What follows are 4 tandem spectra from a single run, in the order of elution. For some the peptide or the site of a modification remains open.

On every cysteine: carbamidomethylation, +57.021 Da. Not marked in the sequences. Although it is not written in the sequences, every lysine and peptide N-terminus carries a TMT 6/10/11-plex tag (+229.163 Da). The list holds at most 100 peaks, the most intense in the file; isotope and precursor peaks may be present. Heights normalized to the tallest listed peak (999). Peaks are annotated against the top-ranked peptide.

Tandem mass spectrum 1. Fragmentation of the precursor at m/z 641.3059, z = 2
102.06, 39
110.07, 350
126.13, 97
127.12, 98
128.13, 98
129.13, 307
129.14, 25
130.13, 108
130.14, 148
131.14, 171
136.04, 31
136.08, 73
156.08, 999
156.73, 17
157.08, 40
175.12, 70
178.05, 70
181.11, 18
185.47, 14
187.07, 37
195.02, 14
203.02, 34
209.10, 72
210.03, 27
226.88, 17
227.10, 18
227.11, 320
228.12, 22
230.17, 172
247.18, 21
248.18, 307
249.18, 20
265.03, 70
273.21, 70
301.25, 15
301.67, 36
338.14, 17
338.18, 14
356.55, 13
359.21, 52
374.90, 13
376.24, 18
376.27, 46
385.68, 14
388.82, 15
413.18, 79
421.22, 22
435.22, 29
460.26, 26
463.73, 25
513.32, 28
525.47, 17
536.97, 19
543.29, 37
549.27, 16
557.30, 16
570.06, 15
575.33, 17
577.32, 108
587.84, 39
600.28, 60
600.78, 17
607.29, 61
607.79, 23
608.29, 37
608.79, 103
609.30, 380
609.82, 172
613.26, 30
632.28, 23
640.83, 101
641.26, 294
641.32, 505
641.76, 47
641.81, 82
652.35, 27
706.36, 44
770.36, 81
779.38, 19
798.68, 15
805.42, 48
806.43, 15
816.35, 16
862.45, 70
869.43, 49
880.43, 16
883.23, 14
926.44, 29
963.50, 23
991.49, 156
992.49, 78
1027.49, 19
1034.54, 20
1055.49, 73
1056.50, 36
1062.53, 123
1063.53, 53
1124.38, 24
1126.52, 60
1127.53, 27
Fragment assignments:
m/z 156.08: y1 +H
m/z 227.11: y2 +A
m/z 413.18: y4 +GE
m/z 359.21: b1 +E
m/z 460.26: b2 +T
m/z 607.29: b3 +M(+15.99)
m/z 770.36: b4 +Y
m/z 869.43: b5 +V
m/z 926.44: b6 +G
m/z 1055.49: b7 +E
m/z 1126.52: b8 +A
m/z 209.10: y2-H2O
m/z 338.14: y3-H2O
m/z 543.29: b3-CH4SO
m/z 706.36: b4-CH4SO
m/z 805.42: b5-CH4SO
m/z 862.45: b6-CH4SO
m/z 991.49: b7-CH4SO
m/z 1062.53: b8-CH4SO
m/z 1027.49: a7
m/z 609.30: p-CH4SO++
m/z 187.07: internal GE
m/z 102.06: imm. E
m/z 110.07: imm. H
m/z 136.08: imm. Y
m/z 230.17: whole tag
m/z 126.13: reporter
m/z 127.12: reporter
m/z 128.13: reporter
m/z 129.13: reporter
m/z 129.14: reporter
m/z 130.13: reporter
m/z 130.14: reporter
m/z 131.14: reporter
m/z 157.08: y1 M+1
m/z 228.12: y2 M+1
m/z 608.29: b3 M+1
m/z 806.43: b5-CH4SO M+1
m/z 992.49: b7-CH4SO M+1
m/z 1056.50: b7 M+1
m/z 1063.53: b8-CH4SO M+1
m/z 1127.53: b8 M+1
Peptide call: ETM(+15.99)YVGEAH
Conf.: 0.99
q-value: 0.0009

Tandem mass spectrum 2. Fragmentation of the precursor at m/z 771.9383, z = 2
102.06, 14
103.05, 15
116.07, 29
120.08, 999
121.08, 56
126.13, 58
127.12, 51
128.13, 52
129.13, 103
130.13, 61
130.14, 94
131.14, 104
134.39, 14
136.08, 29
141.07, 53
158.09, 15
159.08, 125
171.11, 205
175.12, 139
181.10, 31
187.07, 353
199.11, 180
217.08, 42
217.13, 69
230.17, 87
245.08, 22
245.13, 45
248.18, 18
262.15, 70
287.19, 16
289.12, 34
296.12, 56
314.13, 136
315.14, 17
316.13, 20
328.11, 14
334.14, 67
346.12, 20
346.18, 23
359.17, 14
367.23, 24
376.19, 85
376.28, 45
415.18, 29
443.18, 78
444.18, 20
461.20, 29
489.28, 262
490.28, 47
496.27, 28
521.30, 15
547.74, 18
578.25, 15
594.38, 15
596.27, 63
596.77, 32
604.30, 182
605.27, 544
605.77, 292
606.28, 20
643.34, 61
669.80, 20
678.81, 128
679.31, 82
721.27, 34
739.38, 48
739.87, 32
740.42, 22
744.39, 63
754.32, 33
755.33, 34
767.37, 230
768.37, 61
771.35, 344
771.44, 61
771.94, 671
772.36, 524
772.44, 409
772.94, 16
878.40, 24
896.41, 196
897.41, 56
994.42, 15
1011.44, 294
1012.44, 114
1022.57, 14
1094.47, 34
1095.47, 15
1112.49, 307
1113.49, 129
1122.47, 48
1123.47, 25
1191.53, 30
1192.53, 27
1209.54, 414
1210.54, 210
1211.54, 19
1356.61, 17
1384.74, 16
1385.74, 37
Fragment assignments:
m/z 376.28: y1 +K
m/z 594.38: y3 +AF
m/z 1022.57: y7
m/z 287.19: b1 +G
m/z 521.30: b3 +PH
m/z 771.94: p++
m/z 102.06: imm. E
m/z 120.08: imm. F
m/z 230.17: whole tag
m/z 126.13: reporter
m/z 127.12: reporter
m/z 128.13: reporter
m/z 129.13: reporter
m/z 130.13: reporter
m/z 130.14: reporter
m/z 131.14: reporter
m/z 121.08: imm. F M+1
m/z 772.44: p++ M+1
m/z 772.94: p++ M+2
Peptide call: GPHGEIEAFK
Conf.: 0.60

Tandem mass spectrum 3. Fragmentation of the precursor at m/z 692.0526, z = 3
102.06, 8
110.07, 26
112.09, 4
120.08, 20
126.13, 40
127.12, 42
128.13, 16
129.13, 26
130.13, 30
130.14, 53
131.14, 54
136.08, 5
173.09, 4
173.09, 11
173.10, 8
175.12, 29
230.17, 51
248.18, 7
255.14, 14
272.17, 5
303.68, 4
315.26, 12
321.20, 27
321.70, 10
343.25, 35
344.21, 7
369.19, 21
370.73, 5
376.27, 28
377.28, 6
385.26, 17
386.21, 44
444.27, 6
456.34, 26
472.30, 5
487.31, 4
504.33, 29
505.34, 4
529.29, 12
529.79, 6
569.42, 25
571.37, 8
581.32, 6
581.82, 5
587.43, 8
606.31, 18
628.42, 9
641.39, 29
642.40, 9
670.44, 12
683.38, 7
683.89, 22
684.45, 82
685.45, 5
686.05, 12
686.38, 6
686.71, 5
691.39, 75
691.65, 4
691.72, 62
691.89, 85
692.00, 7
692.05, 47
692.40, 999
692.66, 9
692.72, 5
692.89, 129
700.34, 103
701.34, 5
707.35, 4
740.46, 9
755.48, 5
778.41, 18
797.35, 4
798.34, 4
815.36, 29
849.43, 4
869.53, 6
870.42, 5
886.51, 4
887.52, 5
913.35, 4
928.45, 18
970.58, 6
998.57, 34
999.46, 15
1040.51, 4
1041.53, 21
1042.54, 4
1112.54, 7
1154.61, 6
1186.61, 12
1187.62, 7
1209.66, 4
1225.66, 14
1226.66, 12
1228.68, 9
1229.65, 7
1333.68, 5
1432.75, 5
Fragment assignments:
m/z 376.27: y1 +K
m/z 504.33: y2 +Q
m/z 641.39: y3 +H
m/z 321.20: y3++
m/z 740.46: y4 +V
m/z 370.73: y4++
m/z 887.52: y5 +F
m/z 444.27: y5++
m/z 343.25: b1 +I
m/z 472.30: b2 +E
m/z 571.37: b3 +V
m/z 670.44: b4 +V
m/z 886.51: b6 +SE
m/z 1186.61: b9 +NGE
m/z 1333.68: b10 +F
m/z 1432.75: b11 +V
m/z 849.43: b13++ +HQ
m/z 487.31: y2-NH3
m/z 315.26: a1
m/z 686.05: p-NH3+++
m/z 691.72: p+++
m/z 102.06: imm. E
m/z 110.07: imm. H
m/z 120.08: imm. F
m/z 230.17: whole tag
m/z 126.13: reporter
m/z 127.12: reporter
m/z 128.13: reporter
m/z 129.13: reporter
m/z 130.13: reporter
m/z 130.14: reporter
m/z 131.14: reporter
m/z 321.70: y3++ M+1
m/z 377.28: y1 M+1
m/z 505.34: y2 M+1
m/z 642.40: y3 M+1
m/z 686.38: p-NH3+++ M+1
m/z 686.71: p-NH3+++ M+2
m/z 692.05: p+++ M+1
m/z 1187.62: b9 M+1
Peptide call: IEVVSENGEFVHQK as its M+1 isotope
Conf.: 0.99
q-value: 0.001; From protein: DNA polymerase III subunit gamma/tau (dnaX, A0ABX6NKG0)

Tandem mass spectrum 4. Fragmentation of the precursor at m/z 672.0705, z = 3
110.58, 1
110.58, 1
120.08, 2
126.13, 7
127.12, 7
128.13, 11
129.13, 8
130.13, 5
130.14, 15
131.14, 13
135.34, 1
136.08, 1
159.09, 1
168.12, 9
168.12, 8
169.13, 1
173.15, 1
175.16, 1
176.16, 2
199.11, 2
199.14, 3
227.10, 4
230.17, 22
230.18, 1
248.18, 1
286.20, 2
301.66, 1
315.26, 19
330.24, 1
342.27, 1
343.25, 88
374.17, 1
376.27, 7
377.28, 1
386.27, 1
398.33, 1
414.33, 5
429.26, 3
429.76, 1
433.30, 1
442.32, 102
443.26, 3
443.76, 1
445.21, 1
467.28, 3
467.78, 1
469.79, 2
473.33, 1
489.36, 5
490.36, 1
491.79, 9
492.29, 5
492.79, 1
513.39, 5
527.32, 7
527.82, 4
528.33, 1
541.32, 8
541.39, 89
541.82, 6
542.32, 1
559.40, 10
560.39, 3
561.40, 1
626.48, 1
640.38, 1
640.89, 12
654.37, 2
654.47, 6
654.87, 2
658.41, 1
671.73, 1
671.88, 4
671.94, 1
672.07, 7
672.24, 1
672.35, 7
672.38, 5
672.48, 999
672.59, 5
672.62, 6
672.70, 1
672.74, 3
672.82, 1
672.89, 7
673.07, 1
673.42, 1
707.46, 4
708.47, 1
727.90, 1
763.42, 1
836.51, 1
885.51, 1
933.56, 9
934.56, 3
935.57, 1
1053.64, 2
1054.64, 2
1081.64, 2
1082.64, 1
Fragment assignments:
m/z 376.27: y1 +K
m/z 489.36: y2 +I
m/z 560.39: y3 +A
m/z 707.46: y4 +F
m/z 836.51: y5 +E
m/z 933.56: y6 +P
m/z 467.28: y6++
m/z 386.27: b1 +R
m/z 885.51: b5
m/z 443.26: b5++
m/z 491.79: b6++ +P
m/z 1081.64: b7 +V
m/z 541.32: b7++
m/z 654.37: b9++ +PE
m/z 727.90: b10++ +F
m/z 763.42: b11++ +A
m/z 1053.64: a7
m/z 672.07: p+++
m/z 120.08: imm. F
m/z 159.09: imm. W
m/z 230.17: whole tag
m/z 126.13: reporter
m/z 127.12: reporter
m/z 128.13: reporter
m/z 129.13: reporter
m/z 130.13: reporter
m/z 130.14: reporter
m/z 131.14: reporter
m/z 377.28: y1 M+1
m/z 443.76: b5++ M+1
m/z 467.78: y6++ M+1
m/z 490.36: y2 M+1
m/z 492.29: b6++ M+1
m/z 492.79: b6++ M+2
m/z 541.82: b7++ M+1
m/z 542.32: b7++ M+2
m/z 561.40: y3 M+1
m/z 654.87: b9++ M+1
m/z 708.47: y4 M+1
m/z 934.56: y6 M+1
m/z 935.57: y6 M+2
m/z 1054.64: a7 M+1
m/z 1082.64: b7 M+1
Peptide call: RPAW(+31.99)LPVPEFAIK
Conf.: 0.35

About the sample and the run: The sample was sourced from Oceanidesulfovibrio marinus. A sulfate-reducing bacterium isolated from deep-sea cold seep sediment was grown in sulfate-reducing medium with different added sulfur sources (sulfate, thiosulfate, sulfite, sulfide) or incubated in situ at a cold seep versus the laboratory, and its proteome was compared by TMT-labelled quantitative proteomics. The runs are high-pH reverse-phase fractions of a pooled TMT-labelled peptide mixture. The sample: run type: fraction series; strain: CS1; material: cells. Proteins were digested with trypsin. Instrument: Q Exactive Plus, HCD.